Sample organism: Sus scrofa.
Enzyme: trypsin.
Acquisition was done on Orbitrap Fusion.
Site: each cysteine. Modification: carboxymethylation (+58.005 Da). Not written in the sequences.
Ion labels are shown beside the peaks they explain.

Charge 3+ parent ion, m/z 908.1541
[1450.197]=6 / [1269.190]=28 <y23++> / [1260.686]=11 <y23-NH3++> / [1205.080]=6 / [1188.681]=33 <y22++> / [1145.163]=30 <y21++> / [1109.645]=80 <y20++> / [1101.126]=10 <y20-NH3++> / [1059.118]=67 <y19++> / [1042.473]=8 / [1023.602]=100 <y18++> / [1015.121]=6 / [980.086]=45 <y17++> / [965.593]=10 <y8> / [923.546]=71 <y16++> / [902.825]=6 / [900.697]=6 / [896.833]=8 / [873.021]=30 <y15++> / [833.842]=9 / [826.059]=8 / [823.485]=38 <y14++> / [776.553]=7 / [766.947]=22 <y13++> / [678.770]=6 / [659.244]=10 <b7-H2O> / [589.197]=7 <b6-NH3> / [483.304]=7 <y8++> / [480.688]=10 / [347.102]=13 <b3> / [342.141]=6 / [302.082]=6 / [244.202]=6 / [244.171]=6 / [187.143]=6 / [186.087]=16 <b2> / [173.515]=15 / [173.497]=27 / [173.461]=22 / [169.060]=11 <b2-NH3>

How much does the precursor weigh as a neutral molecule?
The neutral mass is 2721.440 Da, from (m/z − 1.00728) × 3.

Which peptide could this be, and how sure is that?
GQCSATASLTVLPLVEEPPREVVLR
Posterior probability: 99%

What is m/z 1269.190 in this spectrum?
The signal at m/z 1269.190 is annotated y23++: the last 23 residues (CSATASLTVLPLVEEPPREVVLR), charge 2+.

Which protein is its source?
Titin (A0A8D0P1X1), residues 26823 to 26847; the same sequence is also encoded elsewhere (other genes: 18).

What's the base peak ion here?
It is y18++ at m/z 1023.602: the last 18 residues (SLTVLPLVEEPPREVVLR), charge 2+.